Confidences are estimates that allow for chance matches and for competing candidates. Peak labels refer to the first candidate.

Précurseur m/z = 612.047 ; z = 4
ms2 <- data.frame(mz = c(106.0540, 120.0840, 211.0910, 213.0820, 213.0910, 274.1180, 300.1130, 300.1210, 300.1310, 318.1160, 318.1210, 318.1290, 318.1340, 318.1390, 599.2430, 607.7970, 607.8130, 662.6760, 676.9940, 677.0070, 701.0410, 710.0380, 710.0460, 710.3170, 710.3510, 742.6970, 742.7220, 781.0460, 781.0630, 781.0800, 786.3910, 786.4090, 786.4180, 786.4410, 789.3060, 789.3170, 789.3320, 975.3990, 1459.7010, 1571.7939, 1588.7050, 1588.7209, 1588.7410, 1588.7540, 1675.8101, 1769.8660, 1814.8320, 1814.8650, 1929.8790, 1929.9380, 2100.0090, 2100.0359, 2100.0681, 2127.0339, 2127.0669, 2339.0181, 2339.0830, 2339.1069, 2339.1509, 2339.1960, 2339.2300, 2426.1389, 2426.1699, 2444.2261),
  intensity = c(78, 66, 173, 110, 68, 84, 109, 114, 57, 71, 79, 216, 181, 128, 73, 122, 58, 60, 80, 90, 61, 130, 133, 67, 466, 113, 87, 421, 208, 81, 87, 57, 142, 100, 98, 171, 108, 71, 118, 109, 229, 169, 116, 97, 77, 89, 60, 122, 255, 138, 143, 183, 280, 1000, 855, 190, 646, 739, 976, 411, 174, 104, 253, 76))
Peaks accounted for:
106.0540,y1
274.1180,a2
300.1210,y3-H2O
318.1290,y3
607.7970,parent-NH3^4
676.9940,b17^3
710.0380,b18^3
786.4090,y8
789.3170,b6
975.3990,b7
1459.7010,b11
1588.7209,b12
1929.8790,b16
2127.0339,y19-NH3
Interpretation: DWRDSEWIRSQEAGGRVVPDS
How sure: very likely
Calculated mass: 2444.1469 Da
Explained intensity: 22%
Bonds covered: 9 of 20
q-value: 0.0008
Protein's organism: Homo sapiens
Observed mass: 2444.159 Da
Residues whose order the peaks leave open: D1-E6, I8-Q11, G14-R16, P19-D20

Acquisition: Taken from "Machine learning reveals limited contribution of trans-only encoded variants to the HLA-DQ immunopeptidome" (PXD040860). Species of origin: Homo sapiens. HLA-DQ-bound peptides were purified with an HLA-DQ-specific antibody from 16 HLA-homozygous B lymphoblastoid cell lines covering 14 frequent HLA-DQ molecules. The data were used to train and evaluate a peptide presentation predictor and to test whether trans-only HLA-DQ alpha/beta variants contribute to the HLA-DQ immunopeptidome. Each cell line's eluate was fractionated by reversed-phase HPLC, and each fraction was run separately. Sample details: run type: fraction series; strain: IHW09031; material: HLA-homozygous B lymphoblastoid cells; medium: RPMI with 15% fetal bovine serum and sodium pyruvate; extract: HLA-DQ-bound peptides (SPVL3 antibody affinity eluate); fraction: RP-HPLC fraction 21. Keep in mind that nobody digested this sample with a protease before measuring it. The mass spectrometer used for acquisition was TripleTOF 5600.